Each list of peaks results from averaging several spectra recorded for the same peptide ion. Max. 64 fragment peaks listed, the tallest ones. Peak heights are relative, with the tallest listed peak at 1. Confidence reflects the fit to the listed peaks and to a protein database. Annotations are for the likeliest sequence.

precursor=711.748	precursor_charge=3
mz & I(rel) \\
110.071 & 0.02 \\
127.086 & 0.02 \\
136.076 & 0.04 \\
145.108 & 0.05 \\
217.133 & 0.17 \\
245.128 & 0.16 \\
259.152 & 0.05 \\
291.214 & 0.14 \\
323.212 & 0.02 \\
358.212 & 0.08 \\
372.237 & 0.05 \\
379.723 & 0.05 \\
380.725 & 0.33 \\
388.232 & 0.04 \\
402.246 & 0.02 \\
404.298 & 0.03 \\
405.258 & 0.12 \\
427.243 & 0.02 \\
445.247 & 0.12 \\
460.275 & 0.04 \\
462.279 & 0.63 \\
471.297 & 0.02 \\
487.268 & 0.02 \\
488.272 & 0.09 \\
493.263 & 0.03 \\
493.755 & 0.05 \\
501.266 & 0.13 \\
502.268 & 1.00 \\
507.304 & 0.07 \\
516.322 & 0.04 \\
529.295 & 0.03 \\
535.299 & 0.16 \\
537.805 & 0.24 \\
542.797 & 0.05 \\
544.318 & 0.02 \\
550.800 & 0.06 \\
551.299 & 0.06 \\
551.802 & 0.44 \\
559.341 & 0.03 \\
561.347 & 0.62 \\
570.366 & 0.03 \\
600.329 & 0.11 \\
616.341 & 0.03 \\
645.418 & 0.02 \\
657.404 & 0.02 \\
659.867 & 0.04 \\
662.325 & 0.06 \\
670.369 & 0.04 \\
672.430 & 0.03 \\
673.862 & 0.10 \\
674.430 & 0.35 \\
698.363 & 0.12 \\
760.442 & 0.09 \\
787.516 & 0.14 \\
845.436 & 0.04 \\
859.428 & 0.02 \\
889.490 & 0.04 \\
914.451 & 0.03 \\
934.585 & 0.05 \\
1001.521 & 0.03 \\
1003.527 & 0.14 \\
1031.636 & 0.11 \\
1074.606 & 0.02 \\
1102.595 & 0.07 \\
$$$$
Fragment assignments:
* 291.214 = y1 +K(itraq4)
* 405.258 = y2 +N
* 462.279 = y3 +G
* 561.347 = y4 +V
* 674.430 = y5 +L
* 787.516 = y6 +L
* 934.585 = y7 +F
* 1031.636 = y8 +P
* 516.322 = y8²⁺
* 645.418 = b3 +(itraq4)-VK(itraq4)E
* 323.212 = b3²⁺
* 760.442 = b4 +D
* 380.725 = b4²⁺
* 889.490 = b5 +E
* 445.247 = b5²⁺
* 1003.527 = b6 +N
* 502.268 = b6²⁺
* 1102.595 = b7 +V
* 551.802 = b7²⁺
* 600.329 = b8²⁺ +P
* 673.862 = b9²⁺ +F
* 388.232 = y2-NH3
* 544.318 = y4-NH3
* 657.404 = y5-NH3
* 493.263 = b6-H2O²⁺
* 493.755 = b6-NH3²⁺
* 542.797 = b7-H2O²⁺
* 1074.606 = a7
* 217.133 = int PF-CO
* 245.128 = int PF
* 358.212 = int PFL
* 402.246 = int K(itraq4)E
* 471.297 = int PFLL
* 570.366 = int PFLLV
* 145.108 = tag ion
Candidates, best first:
* (itraq4)-VK(itraq4)EDENVPFLLVGNK(itraq4): almost certain, 99%
Mods: an iTRAQ 4-plex tag on the N-terminus, an iTRAQ 4-plex tag on K2 and an iTRAQ 4-plex tag on K15
Formula: C89[13C]9H161N22[15N]3O27
Calculated mass: 2132.2207 Da
Bond coverage: 12 of 14
Order taken from the database: V1-E3

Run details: Origin (species): Plasmodium falciparum. Peptides were fragmented with HCD.